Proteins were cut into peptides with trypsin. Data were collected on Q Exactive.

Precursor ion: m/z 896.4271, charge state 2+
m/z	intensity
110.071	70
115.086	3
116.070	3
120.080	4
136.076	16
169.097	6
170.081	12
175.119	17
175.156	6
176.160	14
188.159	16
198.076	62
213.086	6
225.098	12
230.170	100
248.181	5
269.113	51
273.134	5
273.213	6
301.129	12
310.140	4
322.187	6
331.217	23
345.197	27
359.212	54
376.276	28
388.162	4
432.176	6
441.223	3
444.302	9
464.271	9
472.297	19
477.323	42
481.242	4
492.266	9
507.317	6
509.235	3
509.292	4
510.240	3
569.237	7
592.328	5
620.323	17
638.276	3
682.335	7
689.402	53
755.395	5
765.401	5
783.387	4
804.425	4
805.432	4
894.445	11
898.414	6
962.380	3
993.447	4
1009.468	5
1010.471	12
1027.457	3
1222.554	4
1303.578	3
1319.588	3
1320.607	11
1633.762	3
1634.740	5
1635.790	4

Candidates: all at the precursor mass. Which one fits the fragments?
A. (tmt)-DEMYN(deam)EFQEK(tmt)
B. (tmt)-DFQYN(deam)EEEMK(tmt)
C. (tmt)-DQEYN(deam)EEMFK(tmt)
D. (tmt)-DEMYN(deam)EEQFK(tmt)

Candidate B: (tmt)-DFQYN(deam)EEEMK(tmt).

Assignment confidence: 99%
Explained peaks: {"immonium F": 120.080, "immonium Y": 136.076, "whole tag": 230.170, "b1": 345.197, "y1": 376.276, "a2": 464.271, "b2": 492.266, "y2": 507.317, "a3": 592.328, "b3": 620.323, "a4": 755.395, "y4": 765.401, "b4": 783.387, "y5": 894.445, "b5": 898.414, "y6": 1009.468, "b6": 1027.457}